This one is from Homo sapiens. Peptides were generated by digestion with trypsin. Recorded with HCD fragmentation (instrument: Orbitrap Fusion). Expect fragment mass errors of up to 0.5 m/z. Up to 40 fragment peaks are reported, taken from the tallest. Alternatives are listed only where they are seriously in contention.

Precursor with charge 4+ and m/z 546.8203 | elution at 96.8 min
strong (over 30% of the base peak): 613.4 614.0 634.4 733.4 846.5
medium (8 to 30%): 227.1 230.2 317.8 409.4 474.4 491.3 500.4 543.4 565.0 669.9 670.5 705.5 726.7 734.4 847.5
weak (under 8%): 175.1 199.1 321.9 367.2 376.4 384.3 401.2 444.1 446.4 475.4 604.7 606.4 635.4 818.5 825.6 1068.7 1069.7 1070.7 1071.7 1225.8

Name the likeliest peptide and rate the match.
(+229.16)-PFC(+57.02)VILPEIQK(+229.16)PER, 99%

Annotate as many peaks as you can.
175.1	y1
317.8	b3^2
367.2	b4^2
384.3	y3-NH3
401.2	y3
409.4	y8^3
444.1	y5^2
446.4	a2
474.4	b2
475.4	b2 iso1
500.4	y6^2
565.0	y7^2
606.4	a3
613.4	y8^2
634.4	b3
635.4	b3 iso1
669.9	y9^2
726.7	y10^2
733.4	b4
734.4	b4 iso1
818.5	a5
846.5	b5
847.5	b5 iso1
1225.8	y8

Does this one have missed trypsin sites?
Missed cleavages: none.

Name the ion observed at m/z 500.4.
m/z 500.4 is due to y6^2, that is, the last 6 residues (IQKPER), charge 2+.

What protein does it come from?
Protein transport protein Sec61 subunit alpha isoform 1 (SEC61A1, P61619), residues 11 to 24.

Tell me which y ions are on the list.
y1, y3, y5, y6, y7, y8, y9 and y10.